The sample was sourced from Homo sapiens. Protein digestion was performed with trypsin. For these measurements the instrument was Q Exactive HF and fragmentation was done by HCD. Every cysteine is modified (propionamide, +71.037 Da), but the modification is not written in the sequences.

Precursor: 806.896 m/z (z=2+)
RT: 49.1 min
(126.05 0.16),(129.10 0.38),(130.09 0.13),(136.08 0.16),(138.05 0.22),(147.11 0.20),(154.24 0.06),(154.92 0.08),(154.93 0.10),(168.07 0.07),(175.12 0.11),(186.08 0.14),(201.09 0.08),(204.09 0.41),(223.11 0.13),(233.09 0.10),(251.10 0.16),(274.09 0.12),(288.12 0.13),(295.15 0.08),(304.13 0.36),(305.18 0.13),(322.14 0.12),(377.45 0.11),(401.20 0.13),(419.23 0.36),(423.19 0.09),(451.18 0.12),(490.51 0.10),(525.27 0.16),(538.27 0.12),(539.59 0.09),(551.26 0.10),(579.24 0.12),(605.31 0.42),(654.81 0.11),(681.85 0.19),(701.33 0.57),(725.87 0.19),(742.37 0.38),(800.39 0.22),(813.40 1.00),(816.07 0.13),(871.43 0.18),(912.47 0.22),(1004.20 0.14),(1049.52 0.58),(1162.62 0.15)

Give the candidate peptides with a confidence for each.
1) YSAELHVAHWNSAK (high, 99%)

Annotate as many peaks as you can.
129.10 y1-H2O, 130.09 y1-NH3, 136.08 imm Y, 147.11 y1, 201.09 AE internal, 223.11 a2, 233.09 b2-H2O, 251.10 b2, 288.12 SAE internal, 304.13 b3-H2O, 305.18 y3, 322.14 b3, 401.20 SAEL internal, 419.23 y4, 423.19 a4, 451.18 b4, 525.27 y9(2+), 605.31 y5, 654.81 b11(2+), 681.85 y12(2+), 701.33 b6, 742.37 y6, 800.39 b7, 813.40 y7, 871.43 b8, 912.47 y8, 1049.52 y9, 1162.62 y10

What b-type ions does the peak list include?
b2, b3, b4, b6, b7, b8 and b11.